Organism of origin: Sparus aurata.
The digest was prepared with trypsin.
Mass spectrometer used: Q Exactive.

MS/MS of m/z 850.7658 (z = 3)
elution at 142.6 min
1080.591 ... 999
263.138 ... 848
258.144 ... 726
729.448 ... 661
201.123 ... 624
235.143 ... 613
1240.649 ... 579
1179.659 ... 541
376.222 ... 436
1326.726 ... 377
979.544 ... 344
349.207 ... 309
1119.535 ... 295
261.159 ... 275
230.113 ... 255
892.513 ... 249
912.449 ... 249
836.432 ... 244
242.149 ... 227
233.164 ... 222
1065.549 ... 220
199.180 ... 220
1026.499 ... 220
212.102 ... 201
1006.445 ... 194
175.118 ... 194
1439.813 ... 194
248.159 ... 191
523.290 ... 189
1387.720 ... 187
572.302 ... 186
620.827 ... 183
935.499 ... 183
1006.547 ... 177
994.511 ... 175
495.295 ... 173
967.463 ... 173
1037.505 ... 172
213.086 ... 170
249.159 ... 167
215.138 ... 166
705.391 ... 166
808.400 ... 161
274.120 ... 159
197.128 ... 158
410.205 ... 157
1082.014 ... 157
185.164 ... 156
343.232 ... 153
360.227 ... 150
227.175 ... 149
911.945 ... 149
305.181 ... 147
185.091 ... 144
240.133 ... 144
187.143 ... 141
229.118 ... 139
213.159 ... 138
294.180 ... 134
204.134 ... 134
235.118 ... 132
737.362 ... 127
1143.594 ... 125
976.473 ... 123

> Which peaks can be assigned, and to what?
{"y2": 248.16, "y3": 349.21, "y6": 705.39, "y7": 836.43, "y8": 935.50, "y10": 1143.59, "y10^2": 572.30, "y11": 1240.65, "y11^2": 620.83, "y12": 1387.72, "y16^2": 911.95, "y18^2": 1026.50, "b2": 201.12, "b3": 258.14, "b15^2": 808.40, "y7-NH3^2": 410.21, "y17-NH3^2": 967.46, "y19-NH3^2": 1082.01, "b3-H2O": 240.13, "y16^2+i": 912.45}

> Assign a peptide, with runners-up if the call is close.
TVGLQTQTNGYFPHAVMGWLTTK, firm, 99%
Likely also present: YVLFVTSYPLTITGK [z=2] - y2 204.13, b2 263.14, y3 305.18, b3 376.22, b4 523.29, y7 729.45, y8 892.51, y9 979.54, y10 1080.59, y11 1179.66, y12 1326.73, y13 1439.81